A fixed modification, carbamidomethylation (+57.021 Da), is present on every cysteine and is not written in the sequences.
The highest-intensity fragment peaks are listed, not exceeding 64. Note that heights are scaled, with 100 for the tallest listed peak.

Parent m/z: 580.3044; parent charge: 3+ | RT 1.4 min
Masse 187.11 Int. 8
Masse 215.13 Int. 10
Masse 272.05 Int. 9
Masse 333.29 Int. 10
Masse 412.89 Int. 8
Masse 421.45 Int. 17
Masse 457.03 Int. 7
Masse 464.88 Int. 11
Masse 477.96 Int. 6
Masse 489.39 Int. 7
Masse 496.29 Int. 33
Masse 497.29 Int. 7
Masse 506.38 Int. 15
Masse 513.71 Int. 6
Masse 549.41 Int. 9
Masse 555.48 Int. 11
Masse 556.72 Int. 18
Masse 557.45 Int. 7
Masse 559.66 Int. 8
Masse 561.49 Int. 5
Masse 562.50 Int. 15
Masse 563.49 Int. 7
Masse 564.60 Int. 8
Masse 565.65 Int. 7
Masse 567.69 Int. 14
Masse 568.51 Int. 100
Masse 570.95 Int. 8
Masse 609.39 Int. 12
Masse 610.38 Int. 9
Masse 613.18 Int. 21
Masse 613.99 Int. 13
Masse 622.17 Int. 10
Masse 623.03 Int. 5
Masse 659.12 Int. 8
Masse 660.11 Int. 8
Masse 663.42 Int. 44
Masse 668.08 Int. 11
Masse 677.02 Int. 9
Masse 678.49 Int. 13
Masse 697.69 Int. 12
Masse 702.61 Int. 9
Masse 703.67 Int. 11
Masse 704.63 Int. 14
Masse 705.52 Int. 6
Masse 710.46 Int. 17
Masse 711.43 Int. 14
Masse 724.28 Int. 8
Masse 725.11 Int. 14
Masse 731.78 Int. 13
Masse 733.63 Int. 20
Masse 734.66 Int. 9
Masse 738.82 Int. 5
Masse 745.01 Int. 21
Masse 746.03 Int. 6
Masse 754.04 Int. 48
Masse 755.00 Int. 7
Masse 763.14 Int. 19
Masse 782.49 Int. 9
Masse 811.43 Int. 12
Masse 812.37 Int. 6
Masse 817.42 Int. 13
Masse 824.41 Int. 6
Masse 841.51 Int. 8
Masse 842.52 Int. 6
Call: TIVDVLDATTTLYDAK (prob. 99%)
Molecular formula: C77H127N17O28; Theoretical neutral mass: 1737.9036 Da; Precursor error: -7.1 ppm; Matched intensity: 23%; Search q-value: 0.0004; Observed mass: 1737.891 Da; Order not fixed by the main ion series: T1-I2, V3-A8, D14-K16
Identified fragments: {"754.04": "y14-H2O^2+", "496.29": "y4", "763.14": "y14^2+", "710.46": "y6", "811.43": "y7", "609.39": "y5", "464.88": "b9^2+", "215.13": "b2", "333.29": "y3", "187.11": "a2", "457.03": "y8^2+", "497.29": "y4 13C", "812.37": "y7 13C"}

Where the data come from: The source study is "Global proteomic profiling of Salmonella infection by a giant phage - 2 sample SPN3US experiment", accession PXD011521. The sample was digested using trypsin. The mass spectrometer was LTQ Orbitrap Velos. Expect fragment mass errors of up to 0.5 m/z.